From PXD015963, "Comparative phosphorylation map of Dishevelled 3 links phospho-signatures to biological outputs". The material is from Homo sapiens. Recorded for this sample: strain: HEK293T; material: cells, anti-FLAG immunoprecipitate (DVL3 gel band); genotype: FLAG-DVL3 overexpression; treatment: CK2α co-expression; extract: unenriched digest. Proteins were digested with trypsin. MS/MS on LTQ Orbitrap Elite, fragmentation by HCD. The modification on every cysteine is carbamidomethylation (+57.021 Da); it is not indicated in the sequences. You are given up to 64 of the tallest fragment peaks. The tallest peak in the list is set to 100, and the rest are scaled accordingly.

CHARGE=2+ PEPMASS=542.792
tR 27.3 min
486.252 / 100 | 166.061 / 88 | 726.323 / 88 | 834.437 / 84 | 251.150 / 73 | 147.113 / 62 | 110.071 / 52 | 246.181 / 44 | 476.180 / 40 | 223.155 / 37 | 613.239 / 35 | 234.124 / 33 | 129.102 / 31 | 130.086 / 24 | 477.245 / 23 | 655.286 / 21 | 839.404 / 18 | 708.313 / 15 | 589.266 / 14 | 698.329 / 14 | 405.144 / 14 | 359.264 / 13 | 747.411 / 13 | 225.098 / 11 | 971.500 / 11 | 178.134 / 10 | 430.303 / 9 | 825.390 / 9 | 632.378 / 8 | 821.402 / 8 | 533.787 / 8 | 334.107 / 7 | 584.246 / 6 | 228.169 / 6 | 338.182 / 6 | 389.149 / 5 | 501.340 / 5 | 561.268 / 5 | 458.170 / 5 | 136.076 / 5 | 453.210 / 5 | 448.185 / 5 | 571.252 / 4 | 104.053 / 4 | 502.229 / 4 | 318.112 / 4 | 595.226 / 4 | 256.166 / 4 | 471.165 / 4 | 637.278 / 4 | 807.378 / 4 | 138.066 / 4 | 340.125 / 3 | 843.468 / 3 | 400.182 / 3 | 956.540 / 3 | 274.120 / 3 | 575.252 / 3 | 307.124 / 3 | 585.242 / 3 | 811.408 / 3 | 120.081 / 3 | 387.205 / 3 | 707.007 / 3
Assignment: IHSDMAAIVK, 99%
Calculated monoisotopic mass: 1083.5747 Da; Bonds covered: 9 of 9; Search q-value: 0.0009; Source protein: Segment polarity protein dishevelled homolog DVL-3 (DVL3, Q92997); Species: Homo sapiens; Observed mass: 1083.569 Da; Order not shown by the fragments: none
Peak identities: 104.053: imm(M) | 110.071: imm(H) | 129.102: y1-H2O | 130.086: y1-NH3 | 147.113: y1 | 223.155: a2 | 225.098: internal HS | 228.169: y2-H2O | 246.181: y2 | 251.150: b2 | 256.166: internal AAI | 274.120: internal MAA | 318.112: internal DMA | 334.107: internal SDM | 338.182: b3 | 340.125: internal HSD | 359.264: y3 | 387.205: internal MAAI | 389.149: internal DMAA | 405.144: internal SDMA | 430.303: y4 | 453.210: b4 | 471.165: internal HSDM | 477.245: y9-H2O++ | 486.252: y9++ | 501.340: y5 | 533.787: precursor-H2O++ | 584.246: b5 | 632.378: y6 | 637.278: b6-H2O | 655.286: b6 | 698.329: a7 | 708.313: b7-H2O | 726.323: b7 | 747.411: y7 | 811.408: a8 | 821.402: b8-H2O | 834.437: y8 | 839.404: b8 | 971.500: y9